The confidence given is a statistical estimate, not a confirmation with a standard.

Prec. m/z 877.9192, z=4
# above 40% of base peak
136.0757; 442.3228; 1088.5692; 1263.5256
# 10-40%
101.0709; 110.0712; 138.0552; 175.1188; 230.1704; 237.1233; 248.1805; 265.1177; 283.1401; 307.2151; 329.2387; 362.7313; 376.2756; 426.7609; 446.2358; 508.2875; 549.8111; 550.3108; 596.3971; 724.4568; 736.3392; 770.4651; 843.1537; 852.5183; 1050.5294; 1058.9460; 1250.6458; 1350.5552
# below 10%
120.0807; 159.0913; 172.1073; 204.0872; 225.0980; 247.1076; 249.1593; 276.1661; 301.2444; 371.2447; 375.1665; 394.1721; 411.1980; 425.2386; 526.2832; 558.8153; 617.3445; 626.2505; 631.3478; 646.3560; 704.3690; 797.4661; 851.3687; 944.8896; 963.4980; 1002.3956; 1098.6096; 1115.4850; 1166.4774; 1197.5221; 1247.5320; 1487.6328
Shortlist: {"[TMT6plex]-VLPGQQYTYILDASQDHSPGEEDSNC[Carbamidomethyl]VTR": "almost certain, 99%"}
Modified residues: a TMT 6/10/11-plex tag on the N-terminus and carbamidomethylation on C26
Elemental formula: C146[13C]4H231N40[15N]O54S
Monoisotopic mass: 3507.6415 Da
Precursor mass error: +1.8 ppm
Matched intensity: 62%
Bonds covered: 18 of 28
Observed mass: 3507.648 Da
Residues whose order the peaks leave open: P3-G4, T8-Y9, A13-D16, G20-E22, S24-V27
Marked peaks:
imm Q	101.0709
imm H	110.0712
imm Y	136.0757
y1	175.1188
int HS	225.0980
cleaved tag	230.1704
int YT-CO	237.1233
int YT-H2O	247.1076
int YT	265.1177
y2	276.1661
int PGQ	283.1401
a1	301.2444
b1	329.2387
int PGQQ	411.1980
b2	442.3228
b4	596.3971
b5	724.4568
y6	736.3392
y7	851.3687
b6	852.5183
y17++	944.8896
y18++	1002.3956
y19++	1058.9460
b8-H2O	1098.6096
y20++	1115.4850
y10	1166.4774
y22++	1247.5320
y11	1263.5256
y12	1350.5552
y13	1487.6328

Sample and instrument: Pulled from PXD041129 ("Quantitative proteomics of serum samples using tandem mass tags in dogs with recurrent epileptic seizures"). Origin (species): Canis lupus. Sample conditions: material: serum. Enzyme: trypsin. Measurements were performed with Q Exactive as the instrument.